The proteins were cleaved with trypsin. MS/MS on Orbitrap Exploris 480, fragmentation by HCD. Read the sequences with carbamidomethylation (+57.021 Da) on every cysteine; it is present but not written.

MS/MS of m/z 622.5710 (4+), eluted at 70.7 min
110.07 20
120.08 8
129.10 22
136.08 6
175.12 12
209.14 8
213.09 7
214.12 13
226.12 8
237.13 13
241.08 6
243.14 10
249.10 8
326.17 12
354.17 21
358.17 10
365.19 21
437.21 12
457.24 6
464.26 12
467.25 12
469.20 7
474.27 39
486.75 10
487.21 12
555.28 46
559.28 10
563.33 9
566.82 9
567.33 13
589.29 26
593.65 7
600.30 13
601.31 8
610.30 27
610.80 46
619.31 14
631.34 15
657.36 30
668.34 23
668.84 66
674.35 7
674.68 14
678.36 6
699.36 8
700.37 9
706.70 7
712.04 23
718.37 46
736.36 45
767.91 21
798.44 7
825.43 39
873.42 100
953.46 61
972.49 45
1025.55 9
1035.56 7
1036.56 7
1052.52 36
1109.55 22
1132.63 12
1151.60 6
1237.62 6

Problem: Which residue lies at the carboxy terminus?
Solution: Arginine, R.

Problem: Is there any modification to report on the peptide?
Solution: Yes, this peptide has cyclisation to pyroglutamate on the N-terminus.

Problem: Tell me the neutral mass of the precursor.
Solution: (m/z − 1.00728) × 4 = 2486.255 Da.

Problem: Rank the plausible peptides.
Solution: {"[Gln->pyro-Glu]-QEILENKDVVVQHVHFDGLER": "high"}

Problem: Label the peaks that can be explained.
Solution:
| m/z | ion |
|---|---|
| 175.12 | y1+ |
| 474.27 | y4+ |
| 589.29 | y5+ |
| 736.36 | y6+ |
| 873.42 | y7+ |
| 437.21 | y7++ |
| 972.49 | y8+ |
| 486.75 | y8++ |
| 1109.55 | y9+ |
| 555.28 | y9++ |
| 1237.62 | y10+ |
| 619.31 | y10++ |
| 668.84 | y11++ |
| 718.37 | y12++ |
| 767.91 | y13++ |
| 825.43 | y14++ |
| 631.34 | y16+++ |
| 674.35 | y17+++ |
| 712.04 | y18+++ |
| 241.08 | b2+ |
| 354.17 | b3+ |
| 467.25 | b4+ |
| 953.46 | b8+ |
| 1052.52 | b9+ |
| 1151.60 | b10+ |
| 457.24 | y4-NH3+ |
| 610.30 | y10-H2O++ |
| 610.80 | y10-NH3++ |
| 213.09 | a2+ |
| 326.17 | a3+ |
| 209.14 | int HV-CO |
| 237.13 | int HV |
| 358.17 | int NKD |
| 365.19 | int VQH |
| 464.26 | int VVQH |
| 487.21 | int ENKD |
| 110.07 | immonium H |
| 120.08 | immonium F |
| 674.68 | y17+++ iso1 |